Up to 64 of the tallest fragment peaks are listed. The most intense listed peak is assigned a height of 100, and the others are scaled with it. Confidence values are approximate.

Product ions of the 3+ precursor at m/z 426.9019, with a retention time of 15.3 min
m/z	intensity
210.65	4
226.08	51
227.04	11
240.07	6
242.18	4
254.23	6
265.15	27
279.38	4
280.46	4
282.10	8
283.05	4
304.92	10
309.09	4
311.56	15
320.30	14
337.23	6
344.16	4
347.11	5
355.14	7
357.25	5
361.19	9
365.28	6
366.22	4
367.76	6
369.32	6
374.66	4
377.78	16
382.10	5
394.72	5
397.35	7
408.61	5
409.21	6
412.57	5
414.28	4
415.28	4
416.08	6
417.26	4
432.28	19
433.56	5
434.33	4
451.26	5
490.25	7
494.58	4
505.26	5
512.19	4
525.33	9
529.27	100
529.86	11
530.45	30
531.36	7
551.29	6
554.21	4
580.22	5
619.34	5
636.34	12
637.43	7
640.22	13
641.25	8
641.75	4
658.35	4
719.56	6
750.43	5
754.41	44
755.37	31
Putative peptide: GGGKPKPQPAADR (very strong)
Modified residues: none | Elemental formula: C54H91N19O17 | Theoretical neutral mass: 1277.6840 Da | Matched intensity: 41% | Bonds covered: 6 of 12 | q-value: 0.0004 | Precursor neutral mass: 1277.684 Da | Residues the ladder does not order: G1-K4, P5-K6, A11-R13
What each peak is: 265.15 = y5++, 282.10 = b4-H2O, 311.56 = b7++, 320.30 = y6-H2O++, 361.19 = y3, 377.78 = y7++, 432.28 = y4, 490.25 = y9++, 525.33 = b6, 529.27 = y5, 750.43 = b8, 754.41 = y7

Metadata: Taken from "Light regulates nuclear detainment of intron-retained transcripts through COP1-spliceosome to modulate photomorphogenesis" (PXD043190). The sample was obtained from Arabidopsis thaliana. The sample: genotype: DCS6 overexpression (YFP tag); treatment: immunoprecipitation bait DCS6 (YFP tag). Proteolysis: trypsin. MS instrument: Orbitrap Fusion | fragmentation: HCD. Fragment masses are of low resolution, good to about 0.5 m/z.